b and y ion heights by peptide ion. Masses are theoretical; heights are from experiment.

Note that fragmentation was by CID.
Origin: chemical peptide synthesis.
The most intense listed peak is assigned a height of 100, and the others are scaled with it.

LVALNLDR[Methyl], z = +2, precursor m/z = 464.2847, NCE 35
189.135	1	y1
213.160	26	b2
284.197	10	b3
304.162	6	y2
358.208	6	y6 2+
397.281	9	b4
407.743	2	y7 2+
417.246	6	y3
511.324	2	b5
531.289	24	y4
624.408	2	b6
644.373	15	y5
715.410	100	y6
739.435	1	b7
814.478	2	y7

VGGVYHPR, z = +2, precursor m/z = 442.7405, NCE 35
157.097	7	b2
175.119	10	y1
214.119	20	b3
272.172	51	y2
286.651	14	y4 2+
313.187	16	b4
336.185	7	y5 2+
364.696	67	y6 2+
393.206	100	y7 2+
409.231	35	y3
476.250	6	b5
572.294	98	y4
613.309	37	b6
671.362	4	y5
710.362	3	b7
728.384	13	y6
785.405	12	y7

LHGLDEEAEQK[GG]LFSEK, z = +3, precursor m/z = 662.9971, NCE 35
251.150	21	b2
276.155	19	y2
308.172	2	b3
312.174	1	y5 2+
333.166	1	b6 2+
363.187	20	y3
397.688	7	b7 2+
421.256	4	b4
433.206	5	b8 2+
497.272	7	y7 2+
497.727	6	b9 2+
510.256	29	y4
536.283	7	b5
561.757	8	b10 2+
597.312	14	y9 2+
623.340	31	y5
682.826	8	b11 2+
726.354	10	y11 2+
739.368	14	b12 2+
783.868	8	y12 2+
794.368	14	b7
812.902	15	b13 2+
840.410	8	y13 2+
856.418	9	b14 2+
865.478	32	y6
868.921	100	y14 2+
920.939	17	b15 2+
937.450	8	y15 2+
993.536	9	y7
994.448	17	b9
1122.579	11	y8
1193.616	2	y9

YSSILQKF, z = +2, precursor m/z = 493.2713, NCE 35
166.086	15	y1
251.103	39	b2
268.166	2	y4 2+
294.181	28	y2
338.135	3	b3
368.224	2	y6 2+
410.732	7	b7 2+
411.740	2	y7 2+
422.240	24	y3
451.219	9	b4
535.324	64	y4
564.303	10	b5
648.408	17	y5
692.361	22	b6
735.440	100	y6
820.456	33	b7
822.472	17	y7

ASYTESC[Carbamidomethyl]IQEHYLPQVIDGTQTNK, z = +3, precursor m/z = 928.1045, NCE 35
324.669	4	y6 2+
362.203	2	y3
423.187	2	b4
438.725	2	y8 2+
488.259	2	y9 2+
490.262	2	y4
552.230	5	b5
591.310	14	y5
600.815	95	y11 2+
639.262	5	b6
648.331	17	y6
653.772	5	b11 2+
657.357	15	y12 2+
735.304	19	b12 2+
738.888	2	y13 2+
763.358	35	y7
791.846	39	b13 2+
799.293	4	b7
807.418	6	y14 2+
840.372	6	b14 2+
871.939	3	y15 2+
876.442	40	y8
904.401	16	b15 2+
912.377	6	b8
953.936	29	b16 2+
975.511	24	y9
992.510	5	y17 2+
1010.478	21	b17 2+
1040.435	2	b9
1067.991	6	b18 2+
1072.526	11	y18 2+
1096.502	3	b19 2+
1103.569	5	y10
1116.042	22	y19 2+
1147.026	11	b20 2+
1180.563	7	y20 2+
1200.622	100	y11
1211.055	4	b21 2+
1231.087	23	y21 2+
1261.579	7	b22 2+
1306.537	1	b11
1312.619	2	y22 2+
1313.706	5	y12
1318.600	7	b23 2+
1356.135	3	y23 2+
1469.600	5	b12
1582.684	59	b13

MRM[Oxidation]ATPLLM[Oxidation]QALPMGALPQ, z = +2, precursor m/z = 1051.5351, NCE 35
357.213	7	y3
506.221	2	b4
607.269	15	b5
695.356	2	b12 2+
713.365	52	y7
743.883	2	b13 2+
809.403	2	b14 2+
817.406	9	b7
826.449	9	y8
837.914	2	b15 2+
873.432	22	b16 2+
897.486	13	y9
930.490	93	b8
978.501	10	b18 2+
986.015	3	y18 2+
1025.545	5	y10
1077.525	8	b9
1172.580	6	y11
1205.584	5	b10
1276.621	12	b11
1285.664	4	y12
1389.705	100	b12
1495.801	18	y14
1596.849	2	y15
1617.798	6	b14
1674.820	1	b15
1745.857	9	b16
1858.941	60	b17

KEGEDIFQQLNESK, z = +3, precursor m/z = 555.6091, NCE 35
234.145	15	y2
239.119	1	y4 2+
258.145	1	b2
295.661	3	y5 2+
336.664	3	b6 2+
359.690	12	y6 2+
363.187	12	y3
410.198	27	b7 2+
423.719	36	y7 2+
444.209	6	b4
474.227	52	b8 2+
477.230	80	y4
497.254	48	y8 2+
538.256	66	b9 2+
559.236	4	b5
590.314	72	y5
594.798	50	b10 2+
611.309	2	y10 2+
651.820	17	b11 2+
672.320	100	b6
704.341	2	y12 2+
716.341	39	b12 2+
718.373	87	y6
759.857	28	b13 2+
768.862	2	y13 2+
819.388	47	b7
846.432	41	y7
947.447	15	b8
993.500	5	y8
1075.505	3	b9

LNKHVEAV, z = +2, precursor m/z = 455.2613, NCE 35
189.123	18	y2
228.134	11	b2
296.682	2	b5 2+
318.166	6	y3
341.698	2	y6 2+
356.229	3	b3
361.203	20	b6 2+
396.722	100	b7 2+
398.719	27	y7 2+
417.234	5	y4
493.288	3	b4
554.293	14	y5
592.357	26	b5
682.388	25	y6
721.399	29	b6
792.436	7	b7
796.431	9	y7

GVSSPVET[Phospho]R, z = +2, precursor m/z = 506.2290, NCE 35
157.097	16	b2
175.119	7	y1
244.129	20	b3
292.626	1	y4 2+
331.161	14	b4
341.152	42	y5 2+
356.133	8	y2
384.668	10	y6 2+
428.214	81	b5
477.718	100	y8 2+
485.176	13	y3
527.282	4	b6
584.244	6	y4
656.325	8	b7
681.297	91	y5
768.329	31	y6
837.339	6	b8
855.361	68	y7

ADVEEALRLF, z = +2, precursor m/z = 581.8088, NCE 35
166.086	7	y1
279.170	56	y2
286.140	5	b3
415.182	16	b4
435.271	76	y3
439.243	2	y7 2+
442.727	42	b8 2+
488.777	15	y8 2+
499.269	62	b9 2+
544.225	15	b5
546.290	7	y9 2+
548.355	35	y4
615.262	17	b6
619.393	30	y5
728.346	32	b7
748.435	34	y6
877.478	10	y7
884.447	100	b8
976.546	1	y8
997.531	53	b9

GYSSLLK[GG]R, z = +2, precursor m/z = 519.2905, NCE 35
175.119	7	y1
221.092	14	b2
308.124	13	b3
322.216	3	y4 2+
365.732	2	y5 2+
395.156	2	b4
409.248	50	y6 2+
417.257	52	y2
490.780	34	y7 2+
508.240	20	b5
530.341	100	y3
621.324	11	b6
643.425	24	y4
730.457	31	y5
817.489	34	y6
863.462	11	b7

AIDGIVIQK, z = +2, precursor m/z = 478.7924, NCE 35
147.113	2	y1
185.128	20	b2
275.171	4	y2
300.155	9	b3
357.177	5	b4
386.732	3	y7 2+
388.255	9	y3
443.274	5	y8 2+
470.261	27	b5
487.324	22	y4
569.329	8	b6
600.408	4	y5
657.429	20	y6
682.413	5	b7
772.456	100	y7
810.472	9	b8

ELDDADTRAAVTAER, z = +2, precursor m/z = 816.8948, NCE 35
476.246	4	y4
487.773	100	y9 2+
545.286	1	y10 2+
575.315	3	y5
580.805	36	y11 2+
629.799	3	b12 2+
638.318	43	y12 2+
646.352	4	y6
659.252	1	b6
695.831	5	y13 2+
717.389	8	y7
752.374	10	y14 2+
916.401	2	b8
974.538	2	y9
987.438	1	b9
1058.475	1	b10
1157.543	2	b11
1258.591	1	b12
1329.628	2	b13
1458.671	5	b14

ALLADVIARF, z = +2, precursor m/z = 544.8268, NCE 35
166.086	5	y1
185.128	3	b2
298.213	6	b3
322.187	8	y2
369.250	5	b4
393.224	10	y3
452.766	12	y8 2+
462.287	100	b9 2+
484.277	4	b5
506.309	16	y4
509.308	2	y9 2+
583.345	9	b6
605.377	4	y5
696.429	9	b7
720.404	11	y6
767.466	7	b8
791.441	11	y7
904.525	12	y8
923.567	33	b9